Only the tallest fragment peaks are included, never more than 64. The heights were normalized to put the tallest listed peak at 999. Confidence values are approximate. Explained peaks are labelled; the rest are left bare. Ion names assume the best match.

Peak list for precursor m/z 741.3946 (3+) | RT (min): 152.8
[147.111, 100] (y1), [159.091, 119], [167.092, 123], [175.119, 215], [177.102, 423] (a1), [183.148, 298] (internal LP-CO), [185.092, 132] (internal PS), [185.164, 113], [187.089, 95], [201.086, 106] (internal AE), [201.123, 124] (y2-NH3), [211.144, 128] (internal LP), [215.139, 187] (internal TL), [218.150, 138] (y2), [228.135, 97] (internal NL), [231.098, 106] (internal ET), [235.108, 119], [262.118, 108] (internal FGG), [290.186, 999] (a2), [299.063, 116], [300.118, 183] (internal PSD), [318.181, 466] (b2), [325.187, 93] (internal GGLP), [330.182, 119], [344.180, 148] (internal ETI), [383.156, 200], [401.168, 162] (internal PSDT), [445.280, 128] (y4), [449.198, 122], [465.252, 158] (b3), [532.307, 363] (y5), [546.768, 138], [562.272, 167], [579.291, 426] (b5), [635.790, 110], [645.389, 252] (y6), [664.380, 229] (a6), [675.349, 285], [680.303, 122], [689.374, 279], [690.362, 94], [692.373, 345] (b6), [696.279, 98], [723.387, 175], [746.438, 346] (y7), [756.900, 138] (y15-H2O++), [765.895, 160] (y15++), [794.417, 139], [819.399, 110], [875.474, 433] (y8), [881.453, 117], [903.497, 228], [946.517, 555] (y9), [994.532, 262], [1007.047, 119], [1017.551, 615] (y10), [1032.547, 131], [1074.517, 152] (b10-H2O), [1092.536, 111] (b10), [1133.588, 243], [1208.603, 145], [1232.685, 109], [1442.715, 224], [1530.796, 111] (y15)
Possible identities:
  (+57.02)-FLFGGLPSDTLAAETISNLAK 0.60
  none of these 0.40

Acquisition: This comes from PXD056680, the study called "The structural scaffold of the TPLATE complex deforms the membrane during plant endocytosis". Species sampled: Arabidopsis thaliana. Digestion enzyme: trypsin.